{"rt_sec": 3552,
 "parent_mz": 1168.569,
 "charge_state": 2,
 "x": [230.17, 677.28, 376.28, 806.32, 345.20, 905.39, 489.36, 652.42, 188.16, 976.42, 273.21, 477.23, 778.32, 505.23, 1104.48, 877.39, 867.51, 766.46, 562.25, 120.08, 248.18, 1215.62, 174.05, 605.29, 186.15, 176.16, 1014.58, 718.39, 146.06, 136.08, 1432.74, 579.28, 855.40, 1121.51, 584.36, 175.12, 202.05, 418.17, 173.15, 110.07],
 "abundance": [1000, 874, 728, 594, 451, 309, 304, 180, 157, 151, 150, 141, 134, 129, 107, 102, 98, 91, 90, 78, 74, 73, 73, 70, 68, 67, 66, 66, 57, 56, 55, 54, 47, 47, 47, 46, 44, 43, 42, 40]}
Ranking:
1. (+229.16)-DC(+57.02)GDEVAQW(+31.99)FTNYLK(+229.16), 0.90
Share of listed intensity explained: 83% | Cleavages seen: 14 of 14 | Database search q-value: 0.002 | Precursor neutral mass: 2335.123 Da
Fragment annotation:
cleaved tag 230.17
b_4 677.28
y_1 376.28
b_5 806.32
b_1 345.20
b_6 905.39
y_2 489.36
y_3 652.42
b_7 976.42
a_2 477.23
a_5 778.32
b_2 505.23
b_8 1104.48
a_6 877.39
y_5 867.51
y_4 766.46
b_3 562.25
imm(F) 120.08
y_7-NH3 1215.62
y_6 1014.58
imm(Y) 136.08
int AQW(+31.99) 418.17

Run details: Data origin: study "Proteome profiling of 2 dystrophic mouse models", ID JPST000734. The sample was obtained from Mus musculus. enzyme=trypsin. Acquisition: HCD on Q Exactive.